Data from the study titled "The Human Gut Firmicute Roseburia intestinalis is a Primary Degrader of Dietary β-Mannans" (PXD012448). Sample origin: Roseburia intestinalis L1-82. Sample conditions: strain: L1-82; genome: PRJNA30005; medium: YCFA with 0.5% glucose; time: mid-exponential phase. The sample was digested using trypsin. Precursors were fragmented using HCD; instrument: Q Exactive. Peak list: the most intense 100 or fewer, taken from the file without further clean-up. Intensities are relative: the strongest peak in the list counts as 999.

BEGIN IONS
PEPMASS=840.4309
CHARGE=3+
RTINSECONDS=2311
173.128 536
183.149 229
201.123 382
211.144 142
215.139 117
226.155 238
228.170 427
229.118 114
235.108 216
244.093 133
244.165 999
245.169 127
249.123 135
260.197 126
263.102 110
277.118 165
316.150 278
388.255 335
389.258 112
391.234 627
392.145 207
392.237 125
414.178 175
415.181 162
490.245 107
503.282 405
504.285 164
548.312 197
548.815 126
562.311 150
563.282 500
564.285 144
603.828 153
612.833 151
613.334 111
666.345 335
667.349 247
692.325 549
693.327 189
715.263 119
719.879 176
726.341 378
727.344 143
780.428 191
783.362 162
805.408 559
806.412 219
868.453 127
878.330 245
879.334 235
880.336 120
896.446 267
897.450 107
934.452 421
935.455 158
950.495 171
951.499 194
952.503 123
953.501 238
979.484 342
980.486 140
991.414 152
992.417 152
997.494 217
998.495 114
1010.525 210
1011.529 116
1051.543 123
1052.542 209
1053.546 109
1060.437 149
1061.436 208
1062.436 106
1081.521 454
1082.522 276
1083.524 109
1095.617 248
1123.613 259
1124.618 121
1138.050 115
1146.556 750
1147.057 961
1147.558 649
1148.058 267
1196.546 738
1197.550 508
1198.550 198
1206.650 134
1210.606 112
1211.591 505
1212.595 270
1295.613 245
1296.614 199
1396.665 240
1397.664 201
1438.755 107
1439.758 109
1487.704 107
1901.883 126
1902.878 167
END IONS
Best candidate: VKPIRDEN[Deamidated]GITVDFEIEGDFPK
Posterior probability: 0.95
Modified residues: deamidation on N8 | Formula: C113H175N27O38 | Bond coverage: 14 of 21 | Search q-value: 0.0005 | From protein: Formate acetyltransferase (pflB, C7G8N9)
Labelled peaks: 173.128 int(TV-CO), 201.123 int(TV), 211.144 b2-NH3, 215.139 int(IT), 226.155 y2-H2O, 228.170 b2, 235.108 int(DF-CO), 244.165 y2, 245.169 y2 iso1, 249.123 int(FE-CO), 263.102 int(DF), 277.118 int(FE), 316.150 int(TVD), 391.234 y3, 392.145 int(DFE), 392.237 y3 iso1, 415.181 int(EN[Deamidated]GI), 562.311 b10++, 563.282 y5, 564.285 y5 iso1, 603.828 b11-H2O++, 612.833 b11++, 613.334 b11++ iso1, 692.325 y6, 693.327 y6 iso1, 719.879 b13++, 726.341 int(PIRDEN[Deamidated]), 727.344 int(PIRDEN[Deamidated]) iso1, 805.408 y7, 806.412 y7 iso1, 934.452 y8, 935.455 y8 iso1, 953.501 b8, 1010.525 b9, 1011.529 b9 iso1, 1081.521 y9, 1082.522 y9 iso1, 1083.524 y9 iso2, 1095.617 a10, 1123.613 b10, 1124.618 b10 iso1, 1146.556 y20++, 1147.057 y20++ iso1, 1147.558 y20++ iso2, 1148.058 y20++ iso3, 1196.546 y10, 1197.550 y10 iso1, 1198.550 y10 iso2, 1206.650 b11-H2O, 1210.606 y21++, 1295.613 y11, 1296.614 y11 iso1, 1396.665 y12, 1397.664 y12 iso1, 1438.755 b13, 1439.758 b13 iso1